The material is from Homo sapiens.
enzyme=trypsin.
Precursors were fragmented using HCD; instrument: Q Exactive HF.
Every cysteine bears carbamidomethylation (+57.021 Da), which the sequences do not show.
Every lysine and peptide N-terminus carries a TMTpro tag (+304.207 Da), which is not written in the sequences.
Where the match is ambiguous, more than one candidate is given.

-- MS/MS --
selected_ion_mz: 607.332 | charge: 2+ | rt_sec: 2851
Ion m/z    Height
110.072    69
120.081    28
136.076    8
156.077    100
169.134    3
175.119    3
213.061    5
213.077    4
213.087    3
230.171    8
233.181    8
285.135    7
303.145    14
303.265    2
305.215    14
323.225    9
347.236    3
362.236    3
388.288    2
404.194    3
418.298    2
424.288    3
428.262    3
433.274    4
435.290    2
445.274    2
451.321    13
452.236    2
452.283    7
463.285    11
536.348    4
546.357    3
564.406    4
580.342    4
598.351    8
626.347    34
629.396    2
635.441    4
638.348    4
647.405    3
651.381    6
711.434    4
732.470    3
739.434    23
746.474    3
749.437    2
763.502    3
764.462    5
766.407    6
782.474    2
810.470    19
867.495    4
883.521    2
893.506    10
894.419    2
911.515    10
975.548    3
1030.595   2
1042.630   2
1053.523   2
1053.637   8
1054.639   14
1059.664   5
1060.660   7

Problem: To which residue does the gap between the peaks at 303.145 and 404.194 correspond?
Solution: Gap: 101.049 | Match: threonine (T) | Residue mass: 101.048

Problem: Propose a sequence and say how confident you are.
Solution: {"GTYLATFH": "confident, 99%"}

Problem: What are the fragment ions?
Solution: {"y1": 156.077, "y2": 303.145, "y3": 404.194, "b1": 362.236, "b2": 463.285, "b3": 626.347, "b4": 739.434, "b5": 810.470, "b6": 911.515, "y2-18": 285.135, "b2-18": 445.274, "b6-18": 893.506, "a2": 435.290, "a3": 598.351, "a4": 711.434, "a5": 782.474, "a6": 883.521, "Imm-H": 110.072, "Imm-F": 120.081, "Imm-Y": 136.076, "cleaved tag": 305.215}

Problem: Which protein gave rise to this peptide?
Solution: Eukaryotic translation initiation factor 3 subunit B (EIF3B, P55884), residues 346 to 353.

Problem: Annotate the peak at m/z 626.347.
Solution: m/z 626.347 represents b3, namely the first 3 residues (GTY), charge 1+.